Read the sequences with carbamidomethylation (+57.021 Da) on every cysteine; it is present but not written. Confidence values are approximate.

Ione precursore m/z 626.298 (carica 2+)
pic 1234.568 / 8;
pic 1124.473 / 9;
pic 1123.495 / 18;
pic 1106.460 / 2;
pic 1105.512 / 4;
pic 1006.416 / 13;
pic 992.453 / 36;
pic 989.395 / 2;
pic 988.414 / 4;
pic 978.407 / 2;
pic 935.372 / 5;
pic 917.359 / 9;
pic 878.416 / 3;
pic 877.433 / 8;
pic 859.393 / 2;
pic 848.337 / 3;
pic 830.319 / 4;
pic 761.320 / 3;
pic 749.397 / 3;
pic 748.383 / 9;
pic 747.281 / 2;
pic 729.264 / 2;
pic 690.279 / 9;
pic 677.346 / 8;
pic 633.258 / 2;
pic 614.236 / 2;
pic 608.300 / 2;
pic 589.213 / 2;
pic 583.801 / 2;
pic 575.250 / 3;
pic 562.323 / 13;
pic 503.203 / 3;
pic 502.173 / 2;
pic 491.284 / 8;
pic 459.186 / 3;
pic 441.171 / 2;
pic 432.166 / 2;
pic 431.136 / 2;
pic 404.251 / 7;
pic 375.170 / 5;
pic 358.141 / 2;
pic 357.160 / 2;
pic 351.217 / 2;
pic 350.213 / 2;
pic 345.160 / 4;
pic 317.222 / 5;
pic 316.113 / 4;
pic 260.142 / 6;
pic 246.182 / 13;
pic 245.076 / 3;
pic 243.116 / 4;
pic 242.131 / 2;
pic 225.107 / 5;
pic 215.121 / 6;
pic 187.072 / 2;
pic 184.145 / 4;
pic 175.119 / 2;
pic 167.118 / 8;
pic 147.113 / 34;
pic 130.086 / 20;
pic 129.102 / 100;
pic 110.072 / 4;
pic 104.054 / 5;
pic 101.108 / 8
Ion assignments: 101.108 is a1; 104.054 is immonium M; 129.102 is y1-18; 130.086 is y1-17; 147.113 is y1; 187.072 is int AD; 242.131 is b2-18; 243.116 is b2-17; 245.076 is int DE; 246.182 is y2; 260.142 is b2; 316.113 is int DEA; 317.222 is y3; 357.160 is b3-18; 358.141 is b3-17; 375.170 is b3; 404.251 is y4; 459.186 is b9-18^2; 491.284 is y5; 562.323 is y6; 575.250 is b5; 677.346 is y7; 690.279 is b6; 748.383 is y8; 761.320 is b7; 848.337 is b8; 877.433 is y9; 917.359 is b9-18; 935.372 is b9; 988.414 is b10-18; 989.395 is b10-17; 992.453 is y10; 1006.416 is b10; 1106.460 is y11-17; 1123.495 is y11
First choice: KMDEADASSAVK
Confidence: almost certain, 99%
Other contenders: none found
Modified residues: none | Elemental formula: C50H86N14O21S | Calculated monoisotopic mass: 1250.5813 Da | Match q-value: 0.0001 | Taxon: Rattus norvegicus | Measured neutral mass: 1250.581 Da | Order not shown by the fragments: none

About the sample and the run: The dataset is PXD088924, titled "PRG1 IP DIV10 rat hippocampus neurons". Sample organism: Rattus norvegicus. The sample: material: primary hippocampal neurons, immunoprecipitate; time: 10 days in vitro. The protease here was trypsin. These spectra were measured on Q Exactive HF-X. Peaks come from MaxQuant's processed lists, in which most multiply charged fragments are given as 1+.